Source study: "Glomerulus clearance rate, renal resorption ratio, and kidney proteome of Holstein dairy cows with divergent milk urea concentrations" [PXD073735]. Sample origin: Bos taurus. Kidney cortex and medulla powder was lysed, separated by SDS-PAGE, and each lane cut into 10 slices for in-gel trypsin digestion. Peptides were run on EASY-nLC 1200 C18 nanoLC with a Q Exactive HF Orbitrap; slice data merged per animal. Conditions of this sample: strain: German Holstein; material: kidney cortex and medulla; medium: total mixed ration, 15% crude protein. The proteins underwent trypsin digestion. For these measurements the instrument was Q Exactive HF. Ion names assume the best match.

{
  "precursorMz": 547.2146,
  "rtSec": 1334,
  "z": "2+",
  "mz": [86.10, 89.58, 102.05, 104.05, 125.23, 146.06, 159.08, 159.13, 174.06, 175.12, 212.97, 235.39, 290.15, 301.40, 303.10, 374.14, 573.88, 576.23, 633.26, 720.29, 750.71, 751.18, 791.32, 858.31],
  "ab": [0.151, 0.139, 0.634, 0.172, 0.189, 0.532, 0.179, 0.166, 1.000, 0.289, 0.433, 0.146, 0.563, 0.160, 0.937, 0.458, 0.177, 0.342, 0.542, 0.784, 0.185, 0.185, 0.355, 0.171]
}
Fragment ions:
y1 +R	175.12
y2 +D	290.15
y6	576.23
y7 +G	633.26
y8 +S	720.29
y9 +A	791.32
b1 +(+42.01)-M	174.06
b2 +E	303.10
b3 +A	374.14
a1	146.06
internal-AS	159.08
immonium E	102.05
immonium M	104.05
ID: (+42.01)-MEASGGGGDDR
Est. probability: 99%
Not ruled out: none found
Mods: acetylation on the N-terminus; Chemical formula: C40H64N14O20S; Monoisotopic mass: 1092.4142 Da; Mass error: +0.4 ppm; Bond coverage: 7 of 10; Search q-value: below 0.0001; Measured neutral mass: 1092.415 Da